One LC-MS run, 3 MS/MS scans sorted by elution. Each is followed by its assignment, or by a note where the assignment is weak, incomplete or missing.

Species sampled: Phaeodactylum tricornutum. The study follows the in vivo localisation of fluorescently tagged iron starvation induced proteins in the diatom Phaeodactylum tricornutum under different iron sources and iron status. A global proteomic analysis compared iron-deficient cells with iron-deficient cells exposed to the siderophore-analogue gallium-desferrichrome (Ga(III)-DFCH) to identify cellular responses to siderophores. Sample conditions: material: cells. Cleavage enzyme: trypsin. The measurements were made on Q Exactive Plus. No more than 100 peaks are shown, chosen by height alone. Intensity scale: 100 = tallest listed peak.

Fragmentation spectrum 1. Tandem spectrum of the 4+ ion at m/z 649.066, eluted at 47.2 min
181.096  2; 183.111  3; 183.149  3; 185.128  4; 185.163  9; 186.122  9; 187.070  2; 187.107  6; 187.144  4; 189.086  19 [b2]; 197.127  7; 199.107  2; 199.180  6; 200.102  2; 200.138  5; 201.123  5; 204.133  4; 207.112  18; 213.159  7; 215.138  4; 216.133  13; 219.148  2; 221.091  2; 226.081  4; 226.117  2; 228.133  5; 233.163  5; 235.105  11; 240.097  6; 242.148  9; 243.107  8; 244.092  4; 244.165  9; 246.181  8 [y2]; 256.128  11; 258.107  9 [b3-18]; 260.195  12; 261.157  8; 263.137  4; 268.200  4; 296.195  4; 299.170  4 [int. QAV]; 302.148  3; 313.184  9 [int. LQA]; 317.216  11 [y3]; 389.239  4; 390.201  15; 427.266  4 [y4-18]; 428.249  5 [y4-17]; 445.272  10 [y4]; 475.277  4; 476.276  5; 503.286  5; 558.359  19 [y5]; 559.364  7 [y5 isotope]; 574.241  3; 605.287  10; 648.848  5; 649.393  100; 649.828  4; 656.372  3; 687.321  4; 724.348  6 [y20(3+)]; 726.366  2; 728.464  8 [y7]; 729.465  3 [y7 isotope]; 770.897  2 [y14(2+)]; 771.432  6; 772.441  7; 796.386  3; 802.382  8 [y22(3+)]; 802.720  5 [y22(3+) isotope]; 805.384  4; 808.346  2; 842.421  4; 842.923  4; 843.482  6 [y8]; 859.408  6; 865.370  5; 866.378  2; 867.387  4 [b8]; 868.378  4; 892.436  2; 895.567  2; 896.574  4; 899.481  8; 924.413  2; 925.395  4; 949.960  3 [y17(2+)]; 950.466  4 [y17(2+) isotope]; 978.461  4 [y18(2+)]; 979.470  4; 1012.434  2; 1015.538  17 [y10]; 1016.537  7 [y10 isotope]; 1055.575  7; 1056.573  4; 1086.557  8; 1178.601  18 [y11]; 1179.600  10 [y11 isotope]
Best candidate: STSFSKGD[Carbamidomethyl]ADFSKYGDDGILQAVK, 45% or STSFSKGDAD[Carbamidomethyl]FSKYGDDGILQAVK, 20%

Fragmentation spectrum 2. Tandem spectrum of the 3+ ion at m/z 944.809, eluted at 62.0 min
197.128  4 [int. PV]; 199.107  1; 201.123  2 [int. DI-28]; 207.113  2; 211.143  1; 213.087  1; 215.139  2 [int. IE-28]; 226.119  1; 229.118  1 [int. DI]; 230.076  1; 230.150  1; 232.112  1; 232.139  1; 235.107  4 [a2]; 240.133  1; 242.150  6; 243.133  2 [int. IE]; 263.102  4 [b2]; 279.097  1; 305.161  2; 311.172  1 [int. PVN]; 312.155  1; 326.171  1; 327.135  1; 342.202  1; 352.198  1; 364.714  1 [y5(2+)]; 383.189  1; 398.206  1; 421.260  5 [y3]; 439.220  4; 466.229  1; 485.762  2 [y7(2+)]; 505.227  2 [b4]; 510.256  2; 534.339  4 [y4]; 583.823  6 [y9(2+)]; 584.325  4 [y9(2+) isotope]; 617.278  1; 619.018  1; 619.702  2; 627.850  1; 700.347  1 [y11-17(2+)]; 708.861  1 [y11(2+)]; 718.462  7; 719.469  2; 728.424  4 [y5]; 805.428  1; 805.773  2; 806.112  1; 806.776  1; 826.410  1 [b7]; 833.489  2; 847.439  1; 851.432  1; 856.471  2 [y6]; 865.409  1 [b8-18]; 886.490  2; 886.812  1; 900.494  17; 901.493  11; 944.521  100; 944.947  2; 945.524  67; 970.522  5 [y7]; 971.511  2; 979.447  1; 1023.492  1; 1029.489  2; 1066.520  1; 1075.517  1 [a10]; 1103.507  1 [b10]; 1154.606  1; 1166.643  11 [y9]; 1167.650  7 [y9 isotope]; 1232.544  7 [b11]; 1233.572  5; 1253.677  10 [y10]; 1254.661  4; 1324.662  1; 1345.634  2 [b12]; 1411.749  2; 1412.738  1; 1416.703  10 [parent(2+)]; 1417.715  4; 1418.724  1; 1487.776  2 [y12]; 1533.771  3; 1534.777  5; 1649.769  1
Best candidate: FDIELAHGGYELAYSPVNQH[Carbamidomethyl]IFVR, 90%

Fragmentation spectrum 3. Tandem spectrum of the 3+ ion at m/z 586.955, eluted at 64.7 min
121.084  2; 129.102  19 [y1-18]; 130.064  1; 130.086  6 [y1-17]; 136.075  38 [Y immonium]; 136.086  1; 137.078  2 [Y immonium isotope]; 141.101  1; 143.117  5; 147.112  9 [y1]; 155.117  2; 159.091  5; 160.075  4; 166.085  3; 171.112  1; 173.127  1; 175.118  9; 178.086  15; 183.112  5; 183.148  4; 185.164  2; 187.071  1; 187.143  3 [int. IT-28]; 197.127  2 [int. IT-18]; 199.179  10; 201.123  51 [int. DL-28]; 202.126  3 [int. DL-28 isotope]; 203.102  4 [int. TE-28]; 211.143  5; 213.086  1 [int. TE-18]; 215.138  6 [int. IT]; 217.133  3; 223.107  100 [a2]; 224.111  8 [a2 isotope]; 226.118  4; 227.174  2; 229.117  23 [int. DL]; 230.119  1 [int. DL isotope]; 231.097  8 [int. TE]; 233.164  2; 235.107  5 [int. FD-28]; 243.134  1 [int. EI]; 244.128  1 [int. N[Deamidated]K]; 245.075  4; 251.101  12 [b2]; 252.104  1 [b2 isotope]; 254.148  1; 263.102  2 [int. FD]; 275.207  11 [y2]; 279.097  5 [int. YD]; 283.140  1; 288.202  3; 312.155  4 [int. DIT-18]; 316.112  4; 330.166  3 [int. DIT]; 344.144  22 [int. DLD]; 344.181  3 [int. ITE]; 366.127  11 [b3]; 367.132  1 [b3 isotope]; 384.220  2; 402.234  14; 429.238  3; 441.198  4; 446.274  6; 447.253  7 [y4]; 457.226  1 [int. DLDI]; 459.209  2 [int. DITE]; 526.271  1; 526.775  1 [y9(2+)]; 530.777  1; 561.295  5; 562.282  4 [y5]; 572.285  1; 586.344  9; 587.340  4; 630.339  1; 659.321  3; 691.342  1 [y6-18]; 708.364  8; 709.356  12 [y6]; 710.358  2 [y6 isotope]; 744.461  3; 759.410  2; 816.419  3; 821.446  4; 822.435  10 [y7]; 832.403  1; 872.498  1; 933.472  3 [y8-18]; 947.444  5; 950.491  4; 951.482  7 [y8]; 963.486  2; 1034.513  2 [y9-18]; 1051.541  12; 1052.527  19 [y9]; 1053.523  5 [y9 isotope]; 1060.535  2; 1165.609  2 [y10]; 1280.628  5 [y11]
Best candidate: SYDLDITEIFDGN[Deamidated]KK, 40%